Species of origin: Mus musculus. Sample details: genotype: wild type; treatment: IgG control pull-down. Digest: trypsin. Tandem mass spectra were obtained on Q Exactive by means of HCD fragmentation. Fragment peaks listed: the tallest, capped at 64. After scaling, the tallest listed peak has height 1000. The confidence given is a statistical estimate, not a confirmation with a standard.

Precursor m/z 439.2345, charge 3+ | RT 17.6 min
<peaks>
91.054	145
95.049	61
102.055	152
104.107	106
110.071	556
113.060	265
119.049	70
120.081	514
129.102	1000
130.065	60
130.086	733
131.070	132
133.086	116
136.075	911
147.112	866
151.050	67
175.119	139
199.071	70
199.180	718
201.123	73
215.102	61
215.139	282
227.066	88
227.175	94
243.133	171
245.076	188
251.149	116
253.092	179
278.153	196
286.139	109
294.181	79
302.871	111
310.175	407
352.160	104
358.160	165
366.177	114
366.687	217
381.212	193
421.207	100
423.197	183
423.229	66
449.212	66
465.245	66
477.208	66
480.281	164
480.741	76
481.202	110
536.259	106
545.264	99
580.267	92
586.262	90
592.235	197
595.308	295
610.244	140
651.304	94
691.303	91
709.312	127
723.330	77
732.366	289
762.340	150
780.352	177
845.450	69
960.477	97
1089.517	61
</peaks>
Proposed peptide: IIEN[+0.9840]LHDVAYK (confidence 0.99)
Mods: deamidation on N4; Elemental formula: C60H94N14O19; Theoretical neutral mass: 1314.6820 Da; Matched intensity: 71%; Cleavages seen: 9 of 10; Protein match: Cytochrome b-c1 complex subunit 2, mitochondrial (Uqcrc2, Q9DB77); Residues: 173-183; Protein's organism: Mus musculus; Order not shown by the fragments: none
Assignments: imm E 102.055 | imm H 110.071 | y1-H2O 129.102 | y1-NH3 130.086 | imm Y 136.075 | y1 147.112 | a2 199.180 | internal-DV 215.102 | internal-IE-CO 215.139 | internal-EN[+0.9840]-H2O 227.066 | b2 227.175 | internal-IE 243.133 | internal-EN[+0.9840] 245.076 | internal-LH 251.149 | internal-HD 253.092 | internal-DVA 286.139 | y2 310.175 | internal-HDV 352.160 | internal-IEN[+0.9840] 358.160 | internal-N[+0.9840]LH 366.177 | y6^2+ 366.687 | y3 381.212 | internal-HDVA 423.197 | y7^2+ 423.229 | internal-LHDV 465.245 | y4 480.281 | y8^2+ 480.741 | internal-N[+0.9840]LHD 481.202 | y9-H2O^2+ 536.259 | y9^2+ 545.264 | y5 595.308 | y6 732.366 | y7 845.450 | y8 960.477 | y9 1089.517